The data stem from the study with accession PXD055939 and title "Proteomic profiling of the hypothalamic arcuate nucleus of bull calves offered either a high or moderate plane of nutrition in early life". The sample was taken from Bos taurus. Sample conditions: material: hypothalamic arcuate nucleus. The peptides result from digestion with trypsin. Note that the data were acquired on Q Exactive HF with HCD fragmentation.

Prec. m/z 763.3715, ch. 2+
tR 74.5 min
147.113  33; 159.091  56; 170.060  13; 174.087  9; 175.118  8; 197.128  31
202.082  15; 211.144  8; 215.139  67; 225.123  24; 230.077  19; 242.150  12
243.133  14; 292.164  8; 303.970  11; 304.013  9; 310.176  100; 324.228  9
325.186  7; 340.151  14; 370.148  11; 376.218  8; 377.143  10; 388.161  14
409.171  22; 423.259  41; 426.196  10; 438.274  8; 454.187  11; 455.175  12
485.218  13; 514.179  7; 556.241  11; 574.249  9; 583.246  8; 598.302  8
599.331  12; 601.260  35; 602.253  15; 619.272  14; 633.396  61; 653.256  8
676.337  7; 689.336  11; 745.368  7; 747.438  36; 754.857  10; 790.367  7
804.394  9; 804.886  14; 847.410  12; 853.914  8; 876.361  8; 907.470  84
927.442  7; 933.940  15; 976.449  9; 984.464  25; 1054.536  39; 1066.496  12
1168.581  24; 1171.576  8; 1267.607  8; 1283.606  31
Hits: {"ELDNFC(cam)NPIIYK": 0.99}
Modifications: carbamidomethylation on C6
Monoisotopic mass: 1524.7283 Da
Precursor mass error: +0.1 ppm
Explained intensity: 60%
Cleavages seen: 9 of 11
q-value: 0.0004
Protein match: Heat shock 70 kDa protein 4L (HSPA4L, A0A3Q1M7L5)
Location: 961-972
Species: Bos taurus
Order taken from the database: E1-L2, P8-I9
Assignments: 147.113 y1 | 202.082 int DN-CO | 211.144 int PI | 215.139 a2 | 225.123 b2-H2O | 230.077 int DN | 243.133 b2 | 292.164 y2-H2O | 310.176 y2 | 324.228 int PII | 325.186 int NPI | 340.151 b3-H2O | 377.143 int DNF | 423.259 y3 | 455.175 b4-NH3 | 485.218 int C(cam)NPI | 601.260 b5-H2O | 619.272 b5 | 633.396 y5 | 747.438 y6 | 754.857 prec-NH3^2 | 907.470 y7 | 1054.536 y8 | 1168.581 y9 | 1283.606 y10